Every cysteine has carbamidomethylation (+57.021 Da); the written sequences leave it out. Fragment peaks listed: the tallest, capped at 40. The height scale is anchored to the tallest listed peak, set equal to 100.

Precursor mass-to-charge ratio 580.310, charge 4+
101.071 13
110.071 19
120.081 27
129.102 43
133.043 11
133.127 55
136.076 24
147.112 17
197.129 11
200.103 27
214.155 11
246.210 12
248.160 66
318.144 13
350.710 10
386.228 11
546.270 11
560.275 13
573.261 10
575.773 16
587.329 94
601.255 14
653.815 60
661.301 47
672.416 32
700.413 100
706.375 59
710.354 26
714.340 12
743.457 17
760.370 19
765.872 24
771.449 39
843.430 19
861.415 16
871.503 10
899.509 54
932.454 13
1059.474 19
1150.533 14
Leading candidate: RLPYGLAQIGVCFHPVFDTK (99%)
Modifications: only the fixed ones | Calculated mass: 2317.2041 Da | Bonds covered: 10 of 19 | Organism: Homo sapiens | Precursor neutral mass: 2317.211 Da
Ion assignments: y1 (147.11) | y2 (248.16) | y6 (706.38) | y7 (843.43) | y9 (1150.53) | y9^2+ (575.77) | y11^2+ (653.82) | y12^2+ (710.35) | b5 (587.33) | b6 (700.41) | b6^2+ (350.71) | b7 (771.45) | b7^2+ (386.23) | b8 (899.51) | y1-H2O (129.10) | y13-NH3^2+ (765.87) | a6 (672.42) | a7 (743.46) | int PV (197.13) | int AQ (200.10) | int PYG (318.14) | int PVFDT (560.28) | imm. Q (101.07) | imm. H (110.07) | imm. F (120.08) | imm. C(cam) (133.04) | imm. Y (136.08)

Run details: The sample was taken from Homo sapiens. Conditions of this sample: extract: diGly (K-epsilon-GG) ubiquitin remnant enrichment; method: triplex SILAC (light/medium/heavy), basic reversed-phase fractionation, Q Exactive; silac mix: light lenalidomide 1 uM, medium lenalidomide 0.1 uM, heavy DMSO; fraction: 1. The protein sample was treated with trypsin for digestion. The technique used to fragment the peptides was HCD.